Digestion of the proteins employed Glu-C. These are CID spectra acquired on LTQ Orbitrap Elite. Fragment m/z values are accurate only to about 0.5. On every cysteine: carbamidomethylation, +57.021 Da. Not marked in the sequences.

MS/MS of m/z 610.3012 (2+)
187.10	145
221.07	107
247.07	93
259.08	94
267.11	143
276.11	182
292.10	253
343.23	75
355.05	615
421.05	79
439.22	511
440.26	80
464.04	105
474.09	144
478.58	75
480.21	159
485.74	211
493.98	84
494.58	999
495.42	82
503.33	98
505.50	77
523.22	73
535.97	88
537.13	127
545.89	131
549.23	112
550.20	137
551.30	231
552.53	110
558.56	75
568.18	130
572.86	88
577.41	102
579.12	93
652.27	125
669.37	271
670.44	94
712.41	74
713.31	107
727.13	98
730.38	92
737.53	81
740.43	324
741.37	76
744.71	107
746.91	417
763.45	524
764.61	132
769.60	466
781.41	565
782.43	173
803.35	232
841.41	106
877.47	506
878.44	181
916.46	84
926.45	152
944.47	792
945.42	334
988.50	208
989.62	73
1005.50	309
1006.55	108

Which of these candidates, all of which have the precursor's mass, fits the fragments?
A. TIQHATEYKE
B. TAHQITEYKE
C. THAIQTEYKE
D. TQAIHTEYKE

TIQHATEYKE, option A.

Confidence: 0.99
Fragment annotation: y2+ at 276.11; y3+ at 439.22; y4+ at 568.18; y5+ at 669.37; y6+ at 740.43; y7+ at 877.47; y8+ at 1005.50; y8++ at 503.33; b3+ at 343.23; b4+ at 480.21; b5+ at 551.30; b7+ at 781.41; b8+ at 944.47; y8-NH3+ at 988.50; b7-H2O+ at 763.45; b8-H2O+ at 926.45; a2+ at 187.10; a5+ at 523.22; a8+ at 916.46; b6+ or y5-NH3+ at 652.27; y3+ M+1 at 440.26; y5+ M+1 at 670.44; y6+ M+1 at 741.37; b7-H2O+ M+1 at 764.61; b7+ M+1 at 782.43; y7+ M+1 at 878.44; b8+ M+1 at 945.42; y8-NH3+ M+1 at 989.62; y8+ M+1 at 1006.55